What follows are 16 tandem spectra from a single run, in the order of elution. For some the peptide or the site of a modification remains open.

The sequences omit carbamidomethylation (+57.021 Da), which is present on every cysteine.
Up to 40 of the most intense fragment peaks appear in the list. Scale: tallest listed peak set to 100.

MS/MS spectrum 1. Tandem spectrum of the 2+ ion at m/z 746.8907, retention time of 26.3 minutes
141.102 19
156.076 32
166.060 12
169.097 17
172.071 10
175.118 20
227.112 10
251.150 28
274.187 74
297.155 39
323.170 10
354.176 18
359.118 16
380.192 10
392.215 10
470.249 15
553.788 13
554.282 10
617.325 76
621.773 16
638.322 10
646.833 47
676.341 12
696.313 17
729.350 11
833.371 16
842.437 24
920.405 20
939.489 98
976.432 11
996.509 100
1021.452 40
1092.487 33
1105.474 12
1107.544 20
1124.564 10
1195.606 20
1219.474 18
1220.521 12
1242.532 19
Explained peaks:
- 392.22: y4
- 617.33: y6
- 842.44: y8
- 939.49: y9
- 470.25: y9 2+
- 996.51: y10
- 1124.56: y11
- 1195.61: y12
- 646.83: y13 2+
- 1107.54: y11-NH3
- 553.79: y11-H2O 2+
- 638.32: y13-NH3 2+
- 141.10: int(PA-CO)
- 169.10: int(PA)
- 297.16: int(PAQ)
- 323.17: int(PPQ)
- 354.18: int(QPQ)
- 380.19: int(QGPP)
Peptide candidates:
1. LSPAQGPPQPQSSAK [very strong]

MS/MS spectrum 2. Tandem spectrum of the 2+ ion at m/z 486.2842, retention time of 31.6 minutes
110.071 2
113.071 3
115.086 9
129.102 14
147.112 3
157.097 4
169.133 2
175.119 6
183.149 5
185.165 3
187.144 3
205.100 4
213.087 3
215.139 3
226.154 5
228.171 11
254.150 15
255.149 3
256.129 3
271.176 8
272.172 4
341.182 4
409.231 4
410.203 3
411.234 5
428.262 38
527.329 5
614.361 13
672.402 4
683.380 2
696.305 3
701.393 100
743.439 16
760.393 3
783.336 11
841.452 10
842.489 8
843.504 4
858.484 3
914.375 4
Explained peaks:
- 147.11: y1
- 672.40: y5
- 743.44: y6
- 858.48: y7
- 129.10: y1-H2O
- 841.45: y7-NH3
Peptide candidates:
1. LDARIQQK [strong]
Probable second peptide in the scan: ETVITMSGDDHPR/3 at m/z 486.56, with y1 175.12, y2 272.17, y3 409.23, y6 696.31, y7 783.34, y8 914.38

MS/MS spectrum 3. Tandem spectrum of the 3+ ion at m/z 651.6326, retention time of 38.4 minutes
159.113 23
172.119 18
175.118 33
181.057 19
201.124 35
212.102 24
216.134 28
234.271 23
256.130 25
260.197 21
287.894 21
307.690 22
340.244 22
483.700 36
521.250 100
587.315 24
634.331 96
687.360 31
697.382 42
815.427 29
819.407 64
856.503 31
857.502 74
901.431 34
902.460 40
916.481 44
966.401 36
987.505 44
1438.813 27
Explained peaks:
- 175.12: y1
- 521.25: y4
- 634.33: y5
- 819.41: y7
- 987.51: y9
- 966.40: b8
- 483.70: b8 2+
- 687.36: y6-H2O
- 201.12: int(IS)
Peptide candidates:
1. TMHCHLDAPANAISVCR [strong]

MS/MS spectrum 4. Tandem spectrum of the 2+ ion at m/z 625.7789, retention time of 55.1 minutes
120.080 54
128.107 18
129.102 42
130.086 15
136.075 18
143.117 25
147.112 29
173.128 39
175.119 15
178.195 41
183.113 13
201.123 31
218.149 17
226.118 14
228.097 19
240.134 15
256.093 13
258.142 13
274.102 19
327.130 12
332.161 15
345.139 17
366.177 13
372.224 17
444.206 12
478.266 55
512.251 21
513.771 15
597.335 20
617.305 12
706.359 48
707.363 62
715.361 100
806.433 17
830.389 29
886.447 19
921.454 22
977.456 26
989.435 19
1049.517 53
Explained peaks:
- 147.11: y1
- 715.36: y6
- 830.39: y7
- 977.46: y8
- 274.10: b3
- 129.10: y1-H2O
- 130.09: y1-NH3
- 258.14: y2-H2O
- 256.09: b3-H2O
- 327.13: int(PDN)
- 120.08: imm(F)
Peptide candidates:
1. DGTFDPDNLEK [strong]

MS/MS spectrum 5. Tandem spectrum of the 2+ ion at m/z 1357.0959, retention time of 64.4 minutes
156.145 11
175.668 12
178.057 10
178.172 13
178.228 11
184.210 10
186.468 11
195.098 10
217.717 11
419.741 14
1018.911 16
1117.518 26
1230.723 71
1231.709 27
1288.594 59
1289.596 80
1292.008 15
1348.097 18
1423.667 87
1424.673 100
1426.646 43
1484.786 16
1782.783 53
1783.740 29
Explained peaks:
- 1117.52: y10
- 1426.65: y13
- 1782.78: y16
- 1348.10: parent-H2O 2+
Peptide candidates:
1. ELEGAGSWTPCVGHDGGRDQQETNL [weak]

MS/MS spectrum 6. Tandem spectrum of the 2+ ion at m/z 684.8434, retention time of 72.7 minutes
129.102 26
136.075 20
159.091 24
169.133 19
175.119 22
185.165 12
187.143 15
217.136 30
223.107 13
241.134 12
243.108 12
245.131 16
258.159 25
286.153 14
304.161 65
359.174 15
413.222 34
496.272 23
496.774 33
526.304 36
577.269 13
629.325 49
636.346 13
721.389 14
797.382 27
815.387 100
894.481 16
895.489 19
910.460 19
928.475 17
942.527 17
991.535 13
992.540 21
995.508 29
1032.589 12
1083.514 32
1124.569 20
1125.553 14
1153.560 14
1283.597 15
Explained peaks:
- 175.12: y1
- 304.16: y2
- 894.48: y7
- 995.51: y8
- 1124.57: y9
- 245.13: b2
- 286.15: y2-H2O
- 217.14: a2
Peptide candidates:
1. IMETFKIDSER [strong]

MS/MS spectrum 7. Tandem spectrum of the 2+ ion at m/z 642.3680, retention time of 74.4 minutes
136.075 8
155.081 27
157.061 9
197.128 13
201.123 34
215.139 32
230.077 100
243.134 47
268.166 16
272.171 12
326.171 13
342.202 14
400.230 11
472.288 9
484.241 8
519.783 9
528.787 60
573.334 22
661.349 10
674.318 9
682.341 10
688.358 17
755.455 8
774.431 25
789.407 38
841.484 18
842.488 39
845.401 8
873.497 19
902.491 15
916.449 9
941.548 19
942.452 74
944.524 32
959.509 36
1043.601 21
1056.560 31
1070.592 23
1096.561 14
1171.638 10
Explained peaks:
- 400.23: y4
- 841.48: y9
- 215.14: b2
- 941.55: b10
- 197.13: b2-H2O
- 326.17: b3-H2O
Peptide candidates:
1. ITEVSLGALGPAR [strong]
Probable second peptide in the scan: DIPGLTDTTVPR/2 at m/z 642.84, with y2 272.17, y4 472.29, y5 573.33, y6 688.36, y7 789.41, y8 902.49, y9 959.51

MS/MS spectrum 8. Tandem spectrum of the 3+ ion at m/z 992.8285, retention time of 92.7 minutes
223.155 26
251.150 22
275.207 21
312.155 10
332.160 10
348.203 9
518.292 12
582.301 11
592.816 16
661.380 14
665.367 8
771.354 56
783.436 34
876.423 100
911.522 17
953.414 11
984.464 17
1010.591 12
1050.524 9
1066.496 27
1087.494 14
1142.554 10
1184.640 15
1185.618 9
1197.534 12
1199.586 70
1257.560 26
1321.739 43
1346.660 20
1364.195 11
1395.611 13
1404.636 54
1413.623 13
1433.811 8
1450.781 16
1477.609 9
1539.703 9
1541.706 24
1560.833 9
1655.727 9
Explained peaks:
- 783.44: y7
- 911.52: y8
- 1010.59: y9
- 1321.74: y12
- 661.38: y12 2+
- 1450.78: y13
- 251.15: b2
- 953.41: b8
- 1066.50: b9
- 1197.53: b10
- 1413.62: b12
- 1655.73: b14
- 1395.61: b12-H2O
- 223.16: a2
- 312.16: int(PDV)
- 348.20: int(PHL)
Peptide candidates:
1. HILANECDLMESIEPDVVKPHLTSTK [strong]
Probable second peptide in the scan: SFPLHFDENSFFAGDKK/2 at m/z 993.47, with y2 275.21, b3 332.16, y5 518.29, b5 582.30, y12 1404.64, y13 1541.71

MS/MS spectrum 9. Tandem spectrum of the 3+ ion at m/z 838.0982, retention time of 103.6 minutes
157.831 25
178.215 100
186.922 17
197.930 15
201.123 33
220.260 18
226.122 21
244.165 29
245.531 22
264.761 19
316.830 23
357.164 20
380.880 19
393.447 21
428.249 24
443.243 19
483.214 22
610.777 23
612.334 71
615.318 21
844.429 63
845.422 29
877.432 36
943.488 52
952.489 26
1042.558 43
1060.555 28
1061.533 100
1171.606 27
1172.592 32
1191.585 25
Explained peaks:
- 244.17: y2
- 428.25: y4
- 612.33: y6
- 844.43: y8
- 943.49: y9
- 1042.56: y10
- 1171.61: y11
- 483.21: b4-H2O
Peptide candidates:
1. ENKEEELIDKLEVVTMPSPSPK [strong]

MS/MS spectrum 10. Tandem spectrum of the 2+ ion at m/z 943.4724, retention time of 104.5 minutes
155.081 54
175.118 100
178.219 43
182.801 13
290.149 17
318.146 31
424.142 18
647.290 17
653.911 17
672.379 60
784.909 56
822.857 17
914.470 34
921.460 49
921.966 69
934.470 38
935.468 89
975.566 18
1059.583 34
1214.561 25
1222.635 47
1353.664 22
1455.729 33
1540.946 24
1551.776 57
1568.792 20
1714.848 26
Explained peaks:
- 175.12: y1
- 672.38: y5
- 975.57: y7
- 1568.79: y12
- 784.91: y12 2+
- 155.08: b2
- 318.15: b3
- 647.29: b6
- 1214.56: b10
- 1059.58: y8-NH3
- 1222.64: y9-NH3
- 1353.66: y10-NH3
- 1551.78: y12-NH3
- 1714.85: y13-NH3
- 290.15: a3
- 934.47: parent-H2O 2+
Peptide candidates:
1. GPYPTMYTFRPWTIR [strong]

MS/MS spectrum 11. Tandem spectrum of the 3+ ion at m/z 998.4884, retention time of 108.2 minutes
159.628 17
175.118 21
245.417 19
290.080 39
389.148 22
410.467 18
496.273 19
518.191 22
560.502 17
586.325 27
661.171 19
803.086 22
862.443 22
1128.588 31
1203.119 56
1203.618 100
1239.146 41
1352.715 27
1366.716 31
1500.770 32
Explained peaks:
- 175.12: y1
- 1128.59: y10
- 1203.12: y21 2+
- 1352.72: y24 2+
- 290.08: b2
- 389.15: b3
- 518.19: b4
- 1203.62: y21 2+ iso1
Peptide candidates:
1. CEVEAPGPVHVYWLLDGAPVQDTERR [weak]

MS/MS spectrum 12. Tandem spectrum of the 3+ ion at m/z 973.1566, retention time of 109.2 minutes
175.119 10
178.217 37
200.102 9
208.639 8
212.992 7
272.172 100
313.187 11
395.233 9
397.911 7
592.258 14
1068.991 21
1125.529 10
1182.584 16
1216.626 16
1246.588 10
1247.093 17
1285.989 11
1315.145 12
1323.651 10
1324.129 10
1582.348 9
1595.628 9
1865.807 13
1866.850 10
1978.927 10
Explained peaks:
- 175.12: y1
- 272.17: y2
- 1068.99: y19 2+
- 1125.53: y20 2+
- 1246.59: y22 2+
- 200.10: b2
- 313.19: b3
- 1323.65: b24 2+
- 1315.15: b24-NH3 2+
- 1247.09: y22 2+ iso1
Peptide candidates:
1. QALLELLGACQEAPRPHLGEFEADPR [strong]

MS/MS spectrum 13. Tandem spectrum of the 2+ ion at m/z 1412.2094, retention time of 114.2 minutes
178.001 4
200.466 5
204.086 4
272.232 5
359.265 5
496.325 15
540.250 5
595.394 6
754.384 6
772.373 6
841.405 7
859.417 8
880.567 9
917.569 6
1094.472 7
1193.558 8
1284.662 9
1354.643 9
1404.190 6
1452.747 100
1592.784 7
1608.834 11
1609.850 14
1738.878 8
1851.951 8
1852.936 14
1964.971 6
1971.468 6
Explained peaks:
- 359.27: y3
- 496.33: y4
- 595.39: y5
- 880.57: y8
- 1284.66: y11
- 1452.75: y13
- 1608.83: y15
- 1851.95: y17
- 772.37: b8
- 859.42: b9
- 754.38: b8-H2O
- 841.41: b9-H2O
- 1354.64: b14-NH3
- 1609.85: y15 iso1
Peptide candidates:
1. GQDSTLGLSLNEGVPAECDSVVVHVLK [strong]

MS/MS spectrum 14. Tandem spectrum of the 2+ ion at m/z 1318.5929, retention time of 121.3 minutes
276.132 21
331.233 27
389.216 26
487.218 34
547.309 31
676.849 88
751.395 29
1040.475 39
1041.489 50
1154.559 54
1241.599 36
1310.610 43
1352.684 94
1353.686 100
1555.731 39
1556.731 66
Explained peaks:
- 331.23: y3
- 547.31: y5
- 751.40: y7
- 1040.48: y9
- 1353.69: y12
- 1555.73: y14
- 276.13: b2
- 389.22: b3
- 487.22: b4-NH3
- 1556.73: y14 iso1
Peptide candidates:
1. QFLDCSTTQSDLSLCEGFSEALK [strong]

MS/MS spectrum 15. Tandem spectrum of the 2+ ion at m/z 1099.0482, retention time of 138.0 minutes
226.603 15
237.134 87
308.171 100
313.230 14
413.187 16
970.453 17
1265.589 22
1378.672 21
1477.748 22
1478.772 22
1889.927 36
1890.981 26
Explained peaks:
- 1265.59: y10
- 1378.67: y11
- 1477.75: y12
- 1889.93: y15
- 237.13: b2
- 308.17: b3
Peptide candidates:
1. VHAPWEVLCTYAEIMHIK [strong]

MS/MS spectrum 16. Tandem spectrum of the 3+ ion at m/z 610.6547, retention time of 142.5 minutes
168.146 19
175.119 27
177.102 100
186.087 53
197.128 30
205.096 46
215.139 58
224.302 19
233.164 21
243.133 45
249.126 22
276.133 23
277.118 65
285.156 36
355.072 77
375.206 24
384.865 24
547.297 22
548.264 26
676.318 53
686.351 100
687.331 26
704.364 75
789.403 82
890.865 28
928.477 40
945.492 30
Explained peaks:
- 175.12: y1
- 548.26: y4
- 676.32: y5
- 789.40: y6
- 186.09: b2
- 285.16: b3
- 928.48: b9
Peptide candidates:
1. ANVISELNSILQQMNR [strong]

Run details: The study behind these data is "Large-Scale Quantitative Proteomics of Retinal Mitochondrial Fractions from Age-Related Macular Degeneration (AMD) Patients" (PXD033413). This one is from Homo sapiens. Sample conditions: material: retinal pigment epithelium, organelle-enriched fraction; clinical group: early AMD (Minnesota Grading System stage 2). Cleaved with trypsin. Recorded on Orbitrap Fusion Lumos.